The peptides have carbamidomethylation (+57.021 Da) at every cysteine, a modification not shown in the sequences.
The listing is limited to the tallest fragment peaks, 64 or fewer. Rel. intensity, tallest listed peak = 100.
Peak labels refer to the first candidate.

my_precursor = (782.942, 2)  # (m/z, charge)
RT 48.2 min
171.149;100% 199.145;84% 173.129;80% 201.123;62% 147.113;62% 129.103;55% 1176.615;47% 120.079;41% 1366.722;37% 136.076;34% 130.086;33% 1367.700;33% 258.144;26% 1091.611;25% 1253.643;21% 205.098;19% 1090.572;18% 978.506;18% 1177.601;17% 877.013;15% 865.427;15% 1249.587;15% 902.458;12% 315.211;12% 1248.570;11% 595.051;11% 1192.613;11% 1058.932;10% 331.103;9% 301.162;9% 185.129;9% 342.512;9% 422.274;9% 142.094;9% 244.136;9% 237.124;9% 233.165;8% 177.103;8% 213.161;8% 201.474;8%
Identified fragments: 147.113 (y1 +K), 1090.572 (y9), 1253.643 (y10 +Y), 1366.722 (y11 +L), 199.145 (b2 +VV), 1176.615 (b10), 129.103 (y1-H2O), 130.086 (y1-NH3), 258.144 (y2-H2O), 902.458 (y7-H2O), 171.149 (a2), 136.076 (immonium Y)
Putative peptide: VVLYGIRPYDLEK
Reliability: high, 90%
Runners-up: none
PTMs: none
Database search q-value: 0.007
From protein: Probable endolytic peptidoglycan transglycosylase RlpA (rlpA, S5ZQS7)
Neutral mass: 1563.869 Da
Residues the ladder does not order: G5-D10, L11-E12

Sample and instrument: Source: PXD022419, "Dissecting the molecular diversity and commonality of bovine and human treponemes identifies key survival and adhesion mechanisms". Sample details: organism: Treponema pedis; material: cell pellet. The proteins underwent trypsin digestion. Spectra were acquired on Q Exactive.